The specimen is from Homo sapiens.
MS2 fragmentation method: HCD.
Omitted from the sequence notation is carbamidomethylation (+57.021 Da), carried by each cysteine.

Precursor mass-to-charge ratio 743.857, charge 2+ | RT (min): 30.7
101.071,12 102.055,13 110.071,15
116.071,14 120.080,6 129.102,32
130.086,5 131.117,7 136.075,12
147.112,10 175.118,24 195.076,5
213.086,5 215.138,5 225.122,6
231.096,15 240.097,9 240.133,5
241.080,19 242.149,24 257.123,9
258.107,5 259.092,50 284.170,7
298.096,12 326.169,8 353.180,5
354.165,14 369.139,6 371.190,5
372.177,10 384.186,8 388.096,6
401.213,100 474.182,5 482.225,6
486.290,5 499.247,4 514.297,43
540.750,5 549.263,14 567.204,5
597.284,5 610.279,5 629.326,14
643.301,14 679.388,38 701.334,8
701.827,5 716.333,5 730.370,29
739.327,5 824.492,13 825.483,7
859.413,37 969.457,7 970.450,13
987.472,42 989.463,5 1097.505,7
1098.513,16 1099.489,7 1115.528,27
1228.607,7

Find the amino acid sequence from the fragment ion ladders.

Charge 2+ and m/z 743.857 put the neutral mass of the precursor at 1485.699 Da.

Reading the y ions from the C-terminus, with water plus a proton (19.018) as the start:
y1 175.118: +156.100 = R
y3 401.213: +226.095 = a gap (could be E + P, in either order)
y4 514.297: +113.084 = L/I
y5 629.326: +115.029 = D
y6 730.370: +101.044 = T
y7 859.413: +129.043 = E
y8 987.472: +128.059 = Q
y9 1115.528: +128.056 = Q
y10 1228.607: +113.079 = L/I
The last y ion falls 258.10 short of MH+, which corresponds to tentatively E + E

Reading from the N-terminal end, the b series starts at a proton (1.007):
b2 259.092: +258.085 = tentatively E + E
b3 372.177: +113.085 = L/I

These steps get as far as (258.085 Da)LQQETDL(226.095 Da)R, leaving the gaps open. I and L are not distinguished.

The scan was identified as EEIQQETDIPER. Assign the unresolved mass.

258.085 = EE (calculated 258.085)
226.095 = PE (calculated 226.095)
Peptide mass: 1485.695 Da (calculated).

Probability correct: 0.99
Labelled peaks:
- 175.12: y1
- 401.21: y3
- 514.30: y4
- 629.33: y5
- 730.37: y6
- 859.41: y7
- 987.47: y8
- 1115.53: y9
- 1228.61: y10
- 259.09: b2
- 372.18: b3
- 384.19: y3-NH3
- 969.46: y8-H2O
- 970.45: y8-NH3
- 1098.51: y9-NH3
- 549.26: y9-H2O^2+
- 241.08: b2-H2O
- 354.17: b3-H2O
- 482.23: b4-H2O
- 610.28: b5-H2O
- 739.33: b6-H2O
- 102.06: a1
- 231.10: a2
- 240.10: internal QE-H2O
- 242.15: internal IQ
- 257.12: internal QQ
- 258.11: internal QE
- 326.17: internal DIP
- 353.18: internal EIQ-H2O
- 371.19: internal EIQ
- 474.18: internal QETD
- 499.25: internal EIQQ
- 101.07: immonium Q